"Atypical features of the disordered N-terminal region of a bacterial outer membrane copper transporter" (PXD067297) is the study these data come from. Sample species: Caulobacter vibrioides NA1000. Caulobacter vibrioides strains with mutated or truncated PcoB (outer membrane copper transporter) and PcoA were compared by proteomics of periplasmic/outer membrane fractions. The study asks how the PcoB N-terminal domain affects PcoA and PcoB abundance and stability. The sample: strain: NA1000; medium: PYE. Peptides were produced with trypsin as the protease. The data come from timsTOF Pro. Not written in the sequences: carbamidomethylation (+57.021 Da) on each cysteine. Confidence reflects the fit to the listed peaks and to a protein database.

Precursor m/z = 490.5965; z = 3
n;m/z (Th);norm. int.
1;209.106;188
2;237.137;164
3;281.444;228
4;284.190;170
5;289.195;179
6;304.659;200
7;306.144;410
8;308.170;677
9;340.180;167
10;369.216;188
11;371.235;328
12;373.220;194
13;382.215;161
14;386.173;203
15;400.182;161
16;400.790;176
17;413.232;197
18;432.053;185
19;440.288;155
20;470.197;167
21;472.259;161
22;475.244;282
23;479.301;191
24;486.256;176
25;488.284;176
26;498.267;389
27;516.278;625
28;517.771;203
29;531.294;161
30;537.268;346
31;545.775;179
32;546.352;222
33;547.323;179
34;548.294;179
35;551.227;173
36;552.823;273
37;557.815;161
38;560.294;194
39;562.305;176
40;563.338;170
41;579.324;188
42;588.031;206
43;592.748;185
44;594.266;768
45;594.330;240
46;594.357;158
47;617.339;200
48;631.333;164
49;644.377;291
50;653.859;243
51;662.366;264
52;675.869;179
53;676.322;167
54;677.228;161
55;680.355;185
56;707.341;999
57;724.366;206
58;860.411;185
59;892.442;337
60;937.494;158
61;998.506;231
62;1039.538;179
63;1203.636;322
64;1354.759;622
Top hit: AHVGNDIKPTLGFT
P(correct): 50%
Lower-ranked matches: n/a
Measured neutral mass: 1468.768 Da
Explained peaks: 209.11 b2+, 306.14 y3-H2O+, 308.17 b3+, 373.22 y7-H2O++, 382.22 y7++, 400.18 internal GNDI, 516.28 internal PTLGF, 594.27 b6+, 617.34 y6-H2O+, 631.33 y12++, 675.87 b13++, 707.34 b7+, 1203.64 b12+